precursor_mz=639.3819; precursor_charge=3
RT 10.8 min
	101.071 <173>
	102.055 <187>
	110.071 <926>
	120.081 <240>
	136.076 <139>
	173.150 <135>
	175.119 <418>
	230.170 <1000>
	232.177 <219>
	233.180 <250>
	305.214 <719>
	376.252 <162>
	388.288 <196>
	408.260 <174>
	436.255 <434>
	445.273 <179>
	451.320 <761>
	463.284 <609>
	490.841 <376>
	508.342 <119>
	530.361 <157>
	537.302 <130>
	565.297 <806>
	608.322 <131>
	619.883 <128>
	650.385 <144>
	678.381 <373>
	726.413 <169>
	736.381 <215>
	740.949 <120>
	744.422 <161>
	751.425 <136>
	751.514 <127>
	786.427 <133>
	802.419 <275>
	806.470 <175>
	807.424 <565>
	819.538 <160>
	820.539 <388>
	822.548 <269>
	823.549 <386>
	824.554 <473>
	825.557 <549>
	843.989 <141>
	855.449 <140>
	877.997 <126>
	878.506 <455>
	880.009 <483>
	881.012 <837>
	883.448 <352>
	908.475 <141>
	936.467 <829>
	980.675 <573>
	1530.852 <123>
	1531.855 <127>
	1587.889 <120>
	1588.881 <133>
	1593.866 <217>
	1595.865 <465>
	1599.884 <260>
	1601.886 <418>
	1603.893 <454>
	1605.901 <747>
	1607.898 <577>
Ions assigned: y1+ 451.320, y3+ 980.675, y3++ 490.841, y5++ 619.883, y7++ 740.949, b1+ 436.255, b2+ 565.297, b3+ 678.381, b4+ 807.424, b5+ 936.467, a1+ 408.260, a2+ 537.302, a3+ 650.385, a5+ 908.475, imm E 102.055, whole tag 305.214
Best match: [TMTpro]-MEIEEPK[TMTpro]K[TMTpro]
Estimated probability: 0.99
Close rivals: nothing close
Elemental formula: C67[13C]21H149N13[15N]6O24S
Mass error: -1.6 ppm
Share of listed intensity explained: 30%
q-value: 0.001
Organism: Mus musculus
Stretches of unproven order: P6-K7

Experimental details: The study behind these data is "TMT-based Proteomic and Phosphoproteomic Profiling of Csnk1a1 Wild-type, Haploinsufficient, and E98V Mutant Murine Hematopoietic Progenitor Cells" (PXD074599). Sample species: Mus musculus. The sample: material: hematopoietic progenitor cells; extract: total proteome; mixed genotypes: Csnk1a1 wild type, heterozygous floxed, haploinsufficient, E98V mutant; fraction: 28. Protease: trypsin. Recorded with HCD fragmentation (instrument: Orbitrap Exploris 480).